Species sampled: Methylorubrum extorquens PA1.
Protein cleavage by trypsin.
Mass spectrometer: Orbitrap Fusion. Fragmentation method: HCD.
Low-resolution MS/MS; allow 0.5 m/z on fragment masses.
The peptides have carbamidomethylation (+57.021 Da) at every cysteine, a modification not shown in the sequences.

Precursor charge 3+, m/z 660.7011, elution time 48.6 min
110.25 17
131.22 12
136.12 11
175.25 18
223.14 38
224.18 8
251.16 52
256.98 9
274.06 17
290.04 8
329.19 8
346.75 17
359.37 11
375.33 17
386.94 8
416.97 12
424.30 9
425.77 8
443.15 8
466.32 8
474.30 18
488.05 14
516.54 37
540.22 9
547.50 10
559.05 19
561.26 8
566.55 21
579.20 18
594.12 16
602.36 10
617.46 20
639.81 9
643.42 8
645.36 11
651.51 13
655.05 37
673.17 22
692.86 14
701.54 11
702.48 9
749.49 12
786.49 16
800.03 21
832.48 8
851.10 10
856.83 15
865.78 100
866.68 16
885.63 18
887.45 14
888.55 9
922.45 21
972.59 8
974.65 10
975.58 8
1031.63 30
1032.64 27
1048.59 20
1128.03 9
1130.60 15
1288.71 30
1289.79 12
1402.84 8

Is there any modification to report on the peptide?
No, nothing to report.

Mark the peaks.
y1 175.25, a2 223.14, b2 251.16, b3-H2O or b6^2 290.04, b7^2 346.75, y3 359.37, b8^2 375.33, b9^2 425.77, b10-H2O^2 466.32, y9^2 or y4 488.05, y10^2 516.54, b12^2 547.50, b6-H2O 561.26, b6 or b18^3 579.20, prec-H2O^3 655.05, y14^2 701.54, b8 749.49, b9-H2O 832.48, y18^2 865.78, y8 887.45, y8 isotope 888.55, y19^2 922.45, y9 974.65, y9 isotope 975.58, y10 1031.63, y11 1130.60, y13 1288.71, y13 isotope 1289.79

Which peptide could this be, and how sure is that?
HLGATVIGTVGSAEKAELAR, probability 99%

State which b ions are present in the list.
b2, b7, b8, b9 and b12.

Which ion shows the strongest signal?
mz=865.78; ion=y18^2; description=the last 18 residues (GATVIGTVGSAEKAELAR), charge 2+